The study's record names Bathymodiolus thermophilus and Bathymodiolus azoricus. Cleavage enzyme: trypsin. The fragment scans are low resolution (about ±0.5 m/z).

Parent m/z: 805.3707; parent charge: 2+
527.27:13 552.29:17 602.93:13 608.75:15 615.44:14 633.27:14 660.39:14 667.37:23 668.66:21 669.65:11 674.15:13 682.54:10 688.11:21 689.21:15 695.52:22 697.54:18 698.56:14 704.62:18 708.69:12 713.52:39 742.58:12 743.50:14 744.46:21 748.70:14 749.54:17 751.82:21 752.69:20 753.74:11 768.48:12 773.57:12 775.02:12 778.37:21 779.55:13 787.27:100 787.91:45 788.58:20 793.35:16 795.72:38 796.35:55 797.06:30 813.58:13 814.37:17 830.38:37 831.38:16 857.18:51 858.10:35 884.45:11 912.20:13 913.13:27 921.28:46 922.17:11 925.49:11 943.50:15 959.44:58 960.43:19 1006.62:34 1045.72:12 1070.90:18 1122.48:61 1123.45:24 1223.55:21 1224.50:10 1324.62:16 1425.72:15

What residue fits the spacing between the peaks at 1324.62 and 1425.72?
Delta = 101.10; match: threonine (T) (residue mass 101.05).

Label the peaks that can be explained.
y5 = 552.29, y6 +D = 667.37, y7 +Y = 830.38, y8 +E = 959.44, y9 +Y = 1122.48, y10 +T = 1223.55, y11 +T = 1324.62, y12 +T = 1425.72, y12++ = 713.52, b8 = 943.50, b6-H2O = 633.27, b8-H2O = 925.49, precursor-H2O++ = 796.35, y7 isotope = 831.38, y8 isotope = 960.43, y9 isotope = 1123.45, y10 isotope = 1224.50

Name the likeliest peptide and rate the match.
ALTTTYEYDSFGNK (prob. 0.99)

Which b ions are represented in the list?
b8.